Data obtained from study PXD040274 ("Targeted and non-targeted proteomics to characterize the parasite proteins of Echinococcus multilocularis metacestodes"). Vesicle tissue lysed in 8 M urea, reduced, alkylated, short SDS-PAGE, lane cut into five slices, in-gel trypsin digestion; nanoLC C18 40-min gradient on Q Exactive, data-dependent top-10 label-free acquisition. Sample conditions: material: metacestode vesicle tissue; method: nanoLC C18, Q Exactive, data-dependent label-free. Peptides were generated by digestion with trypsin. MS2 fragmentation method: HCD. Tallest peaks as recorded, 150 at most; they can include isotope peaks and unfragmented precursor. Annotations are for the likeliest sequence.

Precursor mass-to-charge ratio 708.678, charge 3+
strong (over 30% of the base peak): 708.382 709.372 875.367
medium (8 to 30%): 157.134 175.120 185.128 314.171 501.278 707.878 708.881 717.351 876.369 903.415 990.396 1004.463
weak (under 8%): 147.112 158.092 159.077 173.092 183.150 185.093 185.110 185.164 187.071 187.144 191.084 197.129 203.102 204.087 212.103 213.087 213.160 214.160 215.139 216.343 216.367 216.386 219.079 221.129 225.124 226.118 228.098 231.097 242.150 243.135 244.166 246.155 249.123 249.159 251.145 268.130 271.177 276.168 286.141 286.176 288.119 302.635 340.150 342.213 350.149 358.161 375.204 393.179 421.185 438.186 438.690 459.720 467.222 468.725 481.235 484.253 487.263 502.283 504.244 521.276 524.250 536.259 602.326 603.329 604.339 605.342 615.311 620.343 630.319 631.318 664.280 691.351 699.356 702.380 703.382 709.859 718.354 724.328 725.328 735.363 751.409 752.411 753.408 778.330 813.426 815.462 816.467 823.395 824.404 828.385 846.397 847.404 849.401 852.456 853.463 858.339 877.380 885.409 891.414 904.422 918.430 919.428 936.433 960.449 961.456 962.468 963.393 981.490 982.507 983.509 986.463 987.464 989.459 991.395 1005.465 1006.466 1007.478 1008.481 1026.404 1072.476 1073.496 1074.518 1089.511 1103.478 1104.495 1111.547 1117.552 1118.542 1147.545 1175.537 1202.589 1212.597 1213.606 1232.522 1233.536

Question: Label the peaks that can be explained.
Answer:
175.12  y1
276.17  y2
501.28  y4
251.15  y4++
630.32  y5
717.35  y6
846.40  y7
903.42  y8
1004.46  y9
1117.55  y10
159.08  b2
393.18  b4
521.28  b5
620.34  b6
735.36  b7
849.40  b8
936.43  b9
468.73  b9++
1007.48  b10
504.24  b10++
158.09  y1-NH3
484.25  y4-NH3
828.39  y7-H2O
885.41  y8-H2O
986.46  y9-H2O
228.10  b3-H2O
602.33  b6-H2O
918.43  b9-H2O
459.72  b9-H2O++
989.46  b10-H2O
286.18  int. ALT
288.12  int. TGE
502.28  y4 13C
603.33  b6-H2O 13C
631.32  y5 13C
718.35  y6 13C
847.40  y7 13C
904.42  y8 13C
919.43  b9-H2O 13C
987.46  y9-H2O 13C
1005.47  y9 13C
1006.47  y9 13C2
1008.48  b10 13C

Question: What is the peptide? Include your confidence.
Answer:
1) ASSFKVDNSALTGESEPQTR (confidence 99%)
Likely interfering peptide: ALELDPNC(+57.02)EEAR [z=2] - b2 185.13, y2 246.16, b3 314.17, y7 875.37, y8 990.40, y9 1103.48, y10 1232.52